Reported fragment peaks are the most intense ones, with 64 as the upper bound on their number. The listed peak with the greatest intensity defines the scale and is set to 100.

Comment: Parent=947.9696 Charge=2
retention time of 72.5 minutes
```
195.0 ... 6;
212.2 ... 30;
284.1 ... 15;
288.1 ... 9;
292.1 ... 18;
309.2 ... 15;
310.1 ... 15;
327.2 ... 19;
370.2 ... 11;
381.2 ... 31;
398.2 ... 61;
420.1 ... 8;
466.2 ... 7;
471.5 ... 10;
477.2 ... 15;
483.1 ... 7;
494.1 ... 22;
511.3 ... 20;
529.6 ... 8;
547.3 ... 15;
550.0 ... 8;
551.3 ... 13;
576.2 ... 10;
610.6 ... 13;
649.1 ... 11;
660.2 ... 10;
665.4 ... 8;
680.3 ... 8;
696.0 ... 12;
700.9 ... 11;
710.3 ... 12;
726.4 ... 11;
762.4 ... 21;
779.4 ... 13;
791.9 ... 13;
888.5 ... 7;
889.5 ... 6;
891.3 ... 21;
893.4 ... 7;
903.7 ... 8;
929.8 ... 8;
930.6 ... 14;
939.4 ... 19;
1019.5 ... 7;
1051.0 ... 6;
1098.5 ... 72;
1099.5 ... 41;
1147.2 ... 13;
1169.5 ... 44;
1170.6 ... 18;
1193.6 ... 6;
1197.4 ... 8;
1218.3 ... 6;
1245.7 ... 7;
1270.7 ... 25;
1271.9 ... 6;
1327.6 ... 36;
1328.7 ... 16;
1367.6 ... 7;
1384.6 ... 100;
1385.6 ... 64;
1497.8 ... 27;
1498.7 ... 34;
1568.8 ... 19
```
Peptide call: NPDAIGGTAPYQYSTALR (high, 99%)
Modified residues: none | Molecular formula: C83H127N23O28 | Theoretical neutral mass: 1893.9221 Da | Intensity explained: 68% | Cleavages seen: 12 of 17 | Source protein: FRAS1-related extracellular matrix 2b (frem2b, B6IDE7) | Organism: Danio rerio | Measured neutral mass: 1893.925 Da | Stretches of unproven order: P10-Q12, S14-A16, L17-R18
Fragment assignments: y2 = 288.1; y5 = 547.3; y6 = 710.3; y9 = 1098.5; y9++ = 550.0; y10 = 1169.5; y11 = 1270.7; y12 = 1327.6; y13 = 1384.6; y14 = 1497.8; y15 = 1568.8; y17++ = 891.3; b2 = 212.2; b3 = 327.2; b4 = 398.2; b5 = 511.3; b8 = 726.4; y13-NH3 = 1367.6; b2-NH3 = 195.0; b3-H2O = 309.2; b4-NH3 = 381.2; b5-NH3 = 494.1; b6-NH3 = 551.3; b9-H2O = 779.4; a4 = 370.2; a5 = 483.1; y9 13C = 1099.5; y10 13C = 1170.6; y12 13C = 1328.7; y13 13C = 1385.6

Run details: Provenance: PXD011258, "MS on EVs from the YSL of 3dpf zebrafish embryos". Species sampled: Danio rerio. Conditions of this sample: material: extracellular vesicles. The protein sample was treated with trypsin for digestion. For these measurements the instrument was LTQ Orbitrap and fragmentation was done by HCD. Expect fragment mass errors of up to 0.5 m/z.